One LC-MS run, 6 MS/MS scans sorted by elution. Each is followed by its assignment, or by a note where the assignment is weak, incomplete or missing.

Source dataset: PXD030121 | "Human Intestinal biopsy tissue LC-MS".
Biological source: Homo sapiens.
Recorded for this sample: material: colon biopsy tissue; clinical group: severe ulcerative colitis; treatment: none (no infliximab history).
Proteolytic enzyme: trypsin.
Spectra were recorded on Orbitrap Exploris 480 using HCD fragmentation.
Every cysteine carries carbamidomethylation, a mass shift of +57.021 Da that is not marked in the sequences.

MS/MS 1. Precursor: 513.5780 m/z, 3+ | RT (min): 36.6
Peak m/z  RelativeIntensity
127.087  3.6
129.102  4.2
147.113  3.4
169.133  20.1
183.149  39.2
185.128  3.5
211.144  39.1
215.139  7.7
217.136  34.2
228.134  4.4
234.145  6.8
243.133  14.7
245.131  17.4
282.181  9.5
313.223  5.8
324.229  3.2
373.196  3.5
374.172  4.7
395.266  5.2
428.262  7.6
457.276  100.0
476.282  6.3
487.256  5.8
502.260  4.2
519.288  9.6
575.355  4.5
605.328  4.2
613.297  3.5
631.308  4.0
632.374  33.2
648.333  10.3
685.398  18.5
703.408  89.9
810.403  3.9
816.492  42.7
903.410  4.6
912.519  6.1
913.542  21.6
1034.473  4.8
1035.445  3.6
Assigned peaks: 147.113 -> y1 +K | 234.145 -> y2 +S | 519.288 -> y4 +NK[Carbamyl] | 648.333 -> y5 +E | 245.131 -> b2 +LM | 487.256 -> b4 +IE | 129.102 -> y1-H2O | 502.260 -> y4-NH3 | 631.308 -> y5-NH3 | 903.410 -> y8-H2O | 1035.445 -> y9-NH3 | 217.136 -> a2
Shortlist:
* LMIEMDGTENK[Carbamyl]SK	fair, 75%

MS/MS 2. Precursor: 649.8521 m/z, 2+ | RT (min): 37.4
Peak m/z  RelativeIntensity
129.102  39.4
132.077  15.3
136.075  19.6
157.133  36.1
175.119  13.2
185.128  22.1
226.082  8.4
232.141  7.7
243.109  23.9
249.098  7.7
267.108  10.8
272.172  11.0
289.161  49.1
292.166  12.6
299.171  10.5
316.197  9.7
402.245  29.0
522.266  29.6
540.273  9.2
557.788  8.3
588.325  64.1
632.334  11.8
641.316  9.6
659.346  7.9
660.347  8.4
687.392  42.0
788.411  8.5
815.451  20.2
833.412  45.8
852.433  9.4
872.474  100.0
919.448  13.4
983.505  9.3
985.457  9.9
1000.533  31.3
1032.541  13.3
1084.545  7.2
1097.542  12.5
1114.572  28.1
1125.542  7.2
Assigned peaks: 175.119 -> y1 +R | 232.141 -> y2 +G | 289.161 -> y3 +G | 402.245 -> y4 +I | 588.325 -> y5 +W | 687.392 -> y6 +V | 815.451 -> y7 +Q | 872.474 -> y8 +G | 1000.533 -> y9 +Q | 1114.572 -> y10 +N | 557.788 -> y10²⁺ | 185.128 -> b2 +AL | 299.171 -> b3 +N | 983.505 -> y9-NH3 | 1097.542 -> y10-NH3 | 157.133 -> a2 | 243.109 -> int. NQ
Shortlist:
* ALNQGQVWIGGR	firm, 99%
Modified residues: none
Chemical formula: C57H91N19O16
Calculated monoisotopic mass: 1297.6891 Da
Backbone bonds with an ion: 10 of 11
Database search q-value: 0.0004
Protein match: Bone marrow proteoglycan (PRG2, P13727)
Order not fixed by the main ion series: A1-L2

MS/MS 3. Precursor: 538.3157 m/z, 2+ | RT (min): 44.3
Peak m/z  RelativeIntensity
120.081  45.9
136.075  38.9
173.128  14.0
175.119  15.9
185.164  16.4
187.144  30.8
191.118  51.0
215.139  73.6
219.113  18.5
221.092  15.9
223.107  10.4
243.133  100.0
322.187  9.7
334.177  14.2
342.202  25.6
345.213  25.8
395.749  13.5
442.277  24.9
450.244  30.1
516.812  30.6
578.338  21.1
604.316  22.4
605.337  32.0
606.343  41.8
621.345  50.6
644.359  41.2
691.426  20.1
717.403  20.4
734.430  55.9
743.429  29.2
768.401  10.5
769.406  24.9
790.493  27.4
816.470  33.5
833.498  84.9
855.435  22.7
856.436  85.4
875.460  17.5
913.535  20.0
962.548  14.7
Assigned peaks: 175.119 -> y1 +R | 322.187 -> y2 +F | 450.244 -> y3 +Q | 621.345 -> y4 +K[Carbamyl] | 734.430 -> y5 +I | 833.498 -> y6 +V | 962.548 -> y7 +E | 243.133 -> b2 +LE | 342.202 -> b3 +V | 604.316 -> y4-NH3 | 717.403 -> y5-NH3 | 816.470 -> y6-NH3 | 215.139 -> a2 | 120.081 -> Imm-F
Shortlist:
* LEVIK[Carbamyl]QFR	good, 90%
Modified residues: carbamylation on K5
Chemical formula: C49H82N14O13
Calculated monoisotopic mass: 1074.6186 Da
Backbone bonds with an ion: 7 of 7
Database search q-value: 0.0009
Protein match: Chymase (CMA1, P23946)
Order not fixed by the main ion series: none

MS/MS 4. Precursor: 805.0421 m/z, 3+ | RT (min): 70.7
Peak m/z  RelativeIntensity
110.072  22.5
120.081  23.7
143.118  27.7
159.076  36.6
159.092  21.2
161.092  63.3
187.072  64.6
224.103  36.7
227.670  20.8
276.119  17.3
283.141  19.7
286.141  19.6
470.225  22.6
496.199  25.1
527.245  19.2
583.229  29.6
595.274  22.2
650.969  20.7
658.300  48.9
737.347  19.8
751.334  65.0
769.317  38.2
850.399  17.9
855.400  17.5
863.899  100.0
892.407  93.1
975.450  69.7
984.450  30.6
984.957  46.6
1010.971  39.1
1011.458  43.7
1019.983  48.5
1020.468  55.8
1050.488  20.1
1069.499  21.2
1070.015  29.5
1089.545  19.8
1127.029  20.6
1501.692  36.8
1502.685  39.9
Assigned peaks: 161.092 -> y2 +AA | 276.119 -> y3 +D | 496.199 -> b4 | 583.229 -> b5 +S | 769.317 -> b6 +W | 1050.488 -> b9 +PIA | 658.300 -> b11²⁺ +HQ | 1501.692 -> b12 +W | 751.334 -> b12²⁺ | 863.899 -> b14²⁺ +PQ | 892.407 -> b15²⁺ +G | 984.450 -> b17²⁺ +PS | 1019.983 -> b18²⁺ +A | 1069.499 -> b19²⁺ +V | 1127.029 -> b20²⁺ +D | 855.400 -> b14-NH3²⁺ | 975.450 -> b17-H2O²⁺ | 1010.971 -> b18-H2O²⁺ | 1011.458 -> b18-NH3²⁺ | 159.076 -> int. SA | 187.072 -> int. DA | 283.141 -> int. PQG | 286.141 -> int. AVD | 470.225 -> int. PSAVD | 110.072 -> Imm-H | 159.092 -> Imm-W | 984.957 -> b17²⁺+i | 1502.685 -> b12+i
Shortlist:
* DGWHSWPIAHQWPQGPSAVDAA	firm, 99%
Modified residues: none
Chemical formula: C111H149N31O31
Calculated monoisotopic mass: 2412.1036 Da
Backbone bonds with an ion: 12 of 21
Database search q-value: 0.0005
Protein match: Hemopexin (HPX, P02790)
Order not fixed by the main ion series: D1-H4, P7-A9, H10-Q11, P13-Q14, P16-S17

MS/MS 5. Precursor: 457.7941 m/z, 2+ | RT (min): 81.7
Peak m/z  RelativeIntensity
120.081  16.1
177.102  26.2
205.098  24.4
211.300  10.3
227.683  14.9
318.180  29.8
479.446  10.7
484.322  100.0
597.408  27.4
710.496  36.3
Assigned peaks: -
Shortlist: not identified

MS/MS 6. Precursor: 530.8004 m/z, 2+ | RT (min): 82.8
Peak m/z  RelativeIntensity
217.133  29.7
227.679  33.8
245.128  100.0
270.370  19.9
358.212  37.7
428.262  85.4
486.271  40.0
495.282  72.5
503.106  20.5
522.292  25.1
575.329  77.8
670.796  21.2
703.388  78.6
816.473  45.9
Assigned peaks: 428.262 -> y3 +KH[Oxidation]K | 575.329 -> y4 +F | 703.388 -> y5 +Q | 816.473 -> y6 +L | 245.128 -> b2 +FP | 358.212 -> b3 +L | 486.271 -> b4 +Q | 217.133 -> a2
Shortlist:
* FPLQFKH[Oxidation]K	speculative, 15%
* MLLGQKSQR	speculative, 10%